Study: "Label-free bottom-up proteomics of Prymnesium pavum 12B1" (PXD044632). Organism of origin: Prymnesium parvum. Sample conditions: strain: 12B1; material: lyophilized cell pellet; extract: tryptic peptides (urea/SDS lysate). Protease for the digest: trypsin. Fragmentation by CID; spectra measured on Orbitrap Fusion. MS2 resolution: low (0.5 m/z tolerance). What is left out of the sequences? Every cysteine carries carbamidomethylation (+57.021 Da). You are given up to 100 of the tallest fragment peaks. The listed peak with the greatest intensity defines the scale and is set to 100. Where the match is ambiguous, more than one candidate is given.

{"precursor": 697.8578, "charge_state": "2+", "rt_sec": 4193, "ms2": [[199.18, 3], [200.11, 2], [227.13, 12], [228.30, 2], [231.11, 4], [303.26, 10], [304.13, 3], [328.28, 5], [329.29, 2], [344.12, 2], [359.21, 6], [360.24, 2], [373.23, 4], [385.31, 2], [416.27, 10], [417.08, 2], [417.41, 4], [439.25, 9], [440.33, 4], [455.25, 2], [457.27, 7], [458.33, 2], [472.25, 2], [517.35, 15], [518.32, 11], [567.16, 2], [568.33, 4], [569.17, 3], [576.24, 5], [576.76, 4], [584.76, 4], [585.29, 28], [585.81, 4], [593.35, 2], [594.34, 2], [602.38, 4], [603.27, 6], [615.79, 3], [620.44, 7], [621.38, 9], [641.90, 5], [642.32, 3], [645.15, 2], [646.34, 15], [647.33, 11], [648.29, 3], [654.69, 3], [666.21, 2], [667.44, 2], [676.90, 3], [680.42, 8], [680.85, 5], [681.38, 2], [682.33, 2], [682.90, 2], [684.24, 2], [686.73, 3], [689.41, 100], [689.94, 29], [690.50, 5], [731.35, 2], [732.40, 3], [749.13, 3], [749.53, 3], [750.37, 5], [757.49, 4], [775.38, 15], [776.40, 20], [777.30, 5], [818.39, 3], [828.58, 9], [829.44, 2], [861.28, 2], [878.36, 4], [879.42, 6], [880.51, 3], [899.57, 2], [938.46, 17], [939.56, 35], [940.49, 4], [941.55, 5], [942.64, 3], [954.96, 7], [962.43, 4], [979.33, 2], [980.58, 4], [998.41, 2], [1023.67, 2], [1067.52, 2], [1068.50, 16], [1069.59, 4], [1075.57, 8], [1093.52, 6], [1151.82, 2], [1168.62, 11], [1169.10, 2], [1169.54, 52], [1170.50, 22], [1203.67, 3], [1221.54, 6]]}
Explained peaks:
303.26  y2
416.27  y3
517.35  y4
646.34  y5
775.38  y6
938.46  y7
1168.62  y9
584.76  y9(2+)
227.13  b2
328.28  b3
457.27  b4
620.44  b5
878.36  b7
439.25  b4-18
602.38  b5-18
731.35  b6-18
1203.67  b10-17
199.18  a2
417.08  y3 iso1
458.33  b4 iso1
Peptide call: ILTEYEETLQR [0.99]
Modified residues: none
Precursor error: -5.6 ppm
Matched intensity: 22%
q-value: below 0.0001
From protein: Lysine decarboxylase (AB1Y20_019862, A0AB34JWA0)
Species: Prymnesium parvum